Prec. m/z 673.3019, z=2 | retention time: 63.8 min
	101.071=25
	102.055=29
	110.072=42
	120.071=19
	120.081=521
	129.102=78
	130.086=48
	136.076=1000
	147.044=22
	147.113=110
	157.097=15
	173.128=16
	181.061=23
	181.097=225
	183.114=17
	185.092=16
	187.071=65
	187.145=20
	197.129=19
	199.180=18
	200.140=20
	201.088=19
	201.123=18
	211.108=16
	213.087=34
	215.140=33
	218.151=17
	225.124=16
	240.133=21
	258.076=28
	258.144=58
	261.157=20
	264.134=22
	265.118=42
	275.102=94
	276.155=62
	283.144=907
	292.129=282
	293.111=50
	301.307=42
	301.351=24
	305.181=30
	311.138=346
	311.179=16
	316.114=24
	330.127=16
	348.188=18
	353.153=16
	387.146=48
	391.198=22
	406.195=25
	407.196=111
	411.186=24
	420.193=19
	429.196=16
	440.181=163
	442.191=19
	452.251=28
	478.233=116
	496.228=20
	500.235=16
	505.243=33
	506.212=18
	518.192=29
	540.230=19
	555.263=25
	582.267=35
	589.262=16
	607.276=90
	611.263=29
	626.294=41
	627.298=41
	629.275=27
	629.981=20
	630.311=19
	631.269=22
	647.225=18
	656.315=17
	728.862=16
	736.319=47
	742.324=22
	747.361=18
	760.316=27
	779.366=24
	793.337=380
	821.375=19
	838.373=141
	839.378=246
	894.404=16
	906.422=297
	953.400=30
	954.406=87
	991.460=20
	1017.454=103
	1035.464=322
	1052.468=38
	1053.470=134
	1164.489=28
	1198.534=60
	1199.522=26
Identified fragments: immonium Y = 136.08, a2 = 283.14, immonium F = 120.08, y7 = 793.34, b2 = 311.14, y9 = 1035.46, y8 = 906.42, b3 = 440.18, y4 = 478.23, y3 = 407.20, y1 = 147.11, y9-H2O = 1017.45, int YE-H2O = 275.10, y5 = 607.28, y1-H2O = 129.10, int GE = 187.07, y2 = 276.16, y10 = 1198.53, y2-H2O = 258.14, int YE = 293.11, y1-NH3 = 130.09, y6 = 736.32, int YE-CO = 265.12, immonium E = 102.06, int YEL = 406.20, int GEE = 316.11, int EA = 201.09, int ELGE = 429.20, y5-H2O = 589.26, int EEA = 330.13
Proposed sequence: FYELGEEAMEK
Assignment confidence: 99%
Theoretical neutral mass: 1344.5908 Da; Precursor error: -1.1 ppm; Backbone bonds with an ion: 10 of 10; Stretches of unproven order: none
Further peaks fit a co-eluting peptide: YQVDPDACFSAK, 2+, precursor 672.30. Ions: y2 = 218.15, b2 = 292.13, y3 = 305.18, b3 = 391.20, y4 = 452.25, y6 = 626.29, y8 = 838.37, y9 = 953.40, y10 = 1052.47

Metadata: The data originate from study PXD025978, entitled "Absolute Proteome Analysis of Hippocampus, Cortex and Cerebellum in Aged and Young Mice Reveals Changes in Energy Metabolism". Organism(s): Mus musculus. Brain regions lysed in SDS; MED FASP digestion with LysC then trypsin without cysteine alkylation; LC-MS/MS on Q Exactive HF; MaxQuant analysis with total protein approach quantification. Conditions of this sample: strain: C57BL/10J; extract: SDS lysate, MED FASP LysC and trypsin digest. The protease used was trypsin. Instrument used: Q Exactive HF. Fragmentation used: HCD.